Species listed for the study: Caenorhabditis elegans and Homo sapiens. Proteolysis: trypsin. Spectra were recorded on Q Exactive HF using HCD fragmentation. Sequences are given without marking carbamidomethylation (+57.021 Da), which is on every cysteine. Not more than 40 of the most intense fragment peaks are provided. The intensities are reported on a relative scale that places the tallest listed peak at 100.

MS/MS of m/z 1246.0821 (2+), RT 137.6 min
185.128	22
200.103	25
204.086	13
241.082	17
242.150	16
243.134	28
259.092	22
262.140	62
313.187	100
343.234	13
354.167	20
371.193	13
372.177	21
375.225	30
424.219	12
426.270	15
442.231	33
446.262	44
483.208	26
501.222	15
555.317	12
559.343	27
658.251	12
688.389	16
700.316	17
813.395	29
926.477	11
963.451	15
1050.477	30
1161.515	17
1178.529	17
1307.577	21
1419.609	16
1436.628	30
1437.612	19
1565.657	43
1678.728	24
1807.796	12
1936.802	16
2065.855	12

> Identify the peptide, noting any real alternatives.
IAQLEEELEEEQSN(deam)CELAIDK (prob. 98%)

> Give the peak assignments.
185.128: b2, 200.103: internal AQ, 241.082: internal EE-H2O, 242.150: internal QL, 243.134: internal LE, 259.092: internal EE, 262.140: y2, 313.187: b3, 354.167: internal LEE-H2O, 371.193: internal QLE, 372.177: internal LEE, 375.225: y3, 426.270: b4, 442.231: internal AQLE, 446.262: y4, 501.222: internal LEEE, 555.317: b5, 559.343: y5, 688.389: y6, 813.395: b7, 926.477: b8, 963.451: y8, 1050.477: y9, 1161.515: y10-NH3, 1178.529: y10, 1307.577: y11, 1419.609: y12-NH3, 1436.628: y12, 1565.657: y13, 1678.728: y14, 1807.796: y15, 1936.802: y16, 2065.855: y17